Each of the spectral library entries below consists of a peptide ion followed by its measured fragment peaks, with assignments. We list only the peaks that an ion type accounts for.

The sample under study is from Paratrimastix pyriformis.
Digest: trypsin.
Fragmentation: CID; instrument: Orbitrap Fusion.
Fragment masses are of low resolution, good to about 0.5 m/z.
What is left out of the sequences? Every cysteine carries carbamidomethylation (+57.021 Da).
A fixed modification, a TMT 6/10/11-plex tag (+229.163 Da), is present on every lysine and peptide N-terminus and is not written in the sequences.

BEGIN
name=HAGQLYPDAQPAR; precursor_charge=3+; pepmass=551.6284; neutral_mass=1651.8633
312.3 0.175 = b4++
343.2 0.048 = y3
367.3 0.011 = b1
368.8 0.694 = b5++
377.8 0.487 = y7++
450.3 0.933 = b6++
459.3 0.119 = y8++
471.3 0.027 = y4
495.3 0.016 = b3
498.8 0.021 = b7++
542.4 0.080 = y5
543.3 0.013 = y5 isotope
591.9 0.026 = b9++
623.3 0.058 = b4
655.8 0.054 = b10++
657.3 0.042 = y6
658.4 0.021 = y6 isotope
736.4 0.134 = b5
754.4 1.000 = y7
755.5 0.142 = y7 isotope
917.5 0.074 = y8
918.7 0.012 = y8 isotope
END
ID confidence: almost certain, 99%

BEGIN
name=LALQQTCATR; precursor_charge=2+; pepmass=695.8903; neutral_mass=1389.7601
315.3 0.477 = a1
343.3 0.962 = b1
386.4 0.149 = a2
414.4 1.000 = b2
415.4 0.335 = b2 isotope
499.5 0.159 = a3
507.3 0.190 = y4
527.4 0.699 = b3
591.2 0.122 = y5-NH3
608.2 0.257 = y5
655.4 0.671 = b4
736.4 0.337 = y6
783.5 0.332 = b5
847.4 0.135 = y7-NH3
864.4 0.518 = y7
884.5 0.189 = b6
977.5 0.543 = y8
1016.6 0.106 = a7
1044.7 0.151 = b7
1048.6 0.744 = y9
1216.8 0.153 = b9
END
ID confidence: almost certain, 99%

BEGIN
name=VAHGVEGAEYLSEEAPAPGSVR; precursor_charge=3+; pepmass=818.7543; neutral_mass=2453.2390
515.3 0.168 = y5
516.3 0.037 = y5 isotope
540.4 0.082 = b9++
622.1 0.162 = b10++
678.6 0.165 = b11++
683.4 0.512 = y7
684.4 0.144 = y7 isotope
713.0 0.030 = b12-H2O++
722.3 0.064 = b12++
754.5 0.103 = y8
755.5 0.047 = y8 isotope
777.6 0.095 = b13-H2O++
786.3 0.050 = b13++
851.2 0.342 = b14++
883.4 0.054 = y9
886.8 1.000 = b15++
935.4 0.023 = b16++
970.3 0.102 = b17++
1012.6 0.024 = y10
1013.4 0.018 = y10 isotope
1099.5 0.063 = y11
1100.7 0.051 = y11 isotope
END
ID confidence: almost certain, 99%

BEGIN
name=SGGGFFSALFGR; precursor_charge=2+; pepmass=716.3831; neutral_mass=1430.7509
317.2 0.097 = b1
362.1 0.083 = y3-NH3
475.3 0.052 = y4-NH3
488.4 0.071 = b4
492.3 0.046 = y4
607.2 0.092 = a5
635.3 0.175 = b5
636.3 0.054 = b5 isotope
650.2 0.174 = y6
707.5 1.000 = parent-H2O++
782.5 0.139 = b6
797.5 0.077 = y7
851.4 0.094 = b7-H2O
869.4 0.123 = b7
922.4 0.055 = b8-H2O
940.5 0.355 = b8
941.5 0.066 = b8 isotope
944.6 0.056 = y8
1001.7 0.067 = y9
1053.7 0.408 = b9
1058.5 0.047 = y10
1115.6 0.183 = y11
1200.7 0.095 = b10
1257.9 0.104 = b11
END
ID confidence: almost certain, 99%